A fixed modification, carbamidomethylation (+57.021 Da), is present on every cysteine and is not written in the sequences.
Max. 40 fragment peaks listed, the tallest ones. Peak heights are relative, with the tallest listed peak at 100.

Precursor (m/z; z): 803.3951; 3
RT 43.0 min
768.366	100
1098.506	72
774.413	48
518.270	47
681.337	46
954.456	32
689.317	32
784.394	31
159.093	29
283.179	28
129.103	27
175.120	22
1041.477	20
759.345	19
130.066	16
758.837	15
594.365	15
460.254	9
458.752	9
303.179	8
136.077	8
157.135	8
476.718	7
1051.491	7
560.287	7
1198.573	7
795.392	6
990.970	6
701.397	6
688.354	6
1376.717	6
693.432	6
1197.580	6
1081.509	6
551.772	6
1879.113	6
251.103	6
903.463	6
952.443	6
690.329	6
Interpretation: [Acetyl]-APGKPTLVCSSAVGSWSYSQQR (90%)
Molecular formula: C104H162N30O34S | Precursor mass error: +1.8 ppm | Intensity explained: 59% | Observed mass: 2407.163 Da
What each peak is: y6 = 768.366 | y9 = 1098.506 | y4 = 518.270 | y5 = 681.337 | y7 = 954.456 | immonium W = 159.093 | PGK internal = 283.179 | y1 = 175.120 | y8 = 1041.477 | PGKPTL internal = 594.365 | y2 = 303.179 | immonium Y = 136.077 | y10 M+1 = 1198.573 | y10 = 1197.580 | SY internal = 251.103

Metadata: Taxonomy: Homo sapiens. Fragmented by HCD.